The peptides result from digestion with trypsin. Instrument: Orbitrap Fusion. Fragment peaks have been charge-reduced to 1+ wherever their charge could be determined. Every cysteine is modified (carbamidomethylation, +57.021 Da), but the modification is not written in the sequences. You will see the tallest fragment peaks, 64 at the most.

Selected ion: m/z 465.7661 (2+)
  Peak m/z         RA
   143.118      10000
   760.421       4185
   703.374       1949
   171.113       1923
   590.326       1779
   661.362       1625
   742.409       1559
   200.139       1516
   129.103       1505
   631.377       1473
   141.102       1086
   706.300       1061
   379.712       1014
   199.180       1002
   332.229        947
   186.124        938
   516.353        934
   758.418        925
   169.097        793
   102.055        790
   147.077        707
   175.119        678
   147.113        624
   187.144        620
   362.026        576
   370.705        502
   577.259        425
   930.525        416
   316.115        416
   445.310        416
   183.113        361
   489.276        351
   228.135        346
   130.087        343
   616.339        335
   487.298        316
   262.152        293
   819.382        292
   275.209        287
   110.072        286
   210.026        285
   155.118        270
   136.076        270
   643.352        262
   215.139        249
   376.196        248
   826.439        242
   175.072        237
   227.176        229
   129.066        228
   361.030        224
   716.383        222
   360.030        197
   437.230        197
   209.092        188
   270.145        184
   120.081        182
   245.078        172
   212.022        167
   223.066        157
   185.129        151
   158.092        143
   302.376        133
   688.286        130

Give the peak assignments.
102.055,E immonium
129.103,y1-H2O
130.087,y1-NH3
143.118,a2
147.113,y1
171.113,b2
185.129,int(AL)
186.124,int(GK)
245.078,int(ED)
275.209,y2
316.115,int(EDA)
332.229,y3
445.310,y4
516.353,y5
631.377,y6
742.409,y7-H2O
760.421,y7
930.525,prec

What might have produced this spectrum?
GIEDALGKK
P(correct): 0.99
Could also be: none found

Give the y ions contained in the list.
y1, y2, y3, y4, y5, y6 and y7.

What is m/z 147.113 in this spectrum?
m/z: 147.113 | Ion: y1 | Description: the last residue (K), charge 1+

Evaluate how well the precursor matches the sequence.
The calculated m/z equals 465.7664; accordingly, the error equals -0.6 ppm.

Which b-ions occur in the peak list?
b2.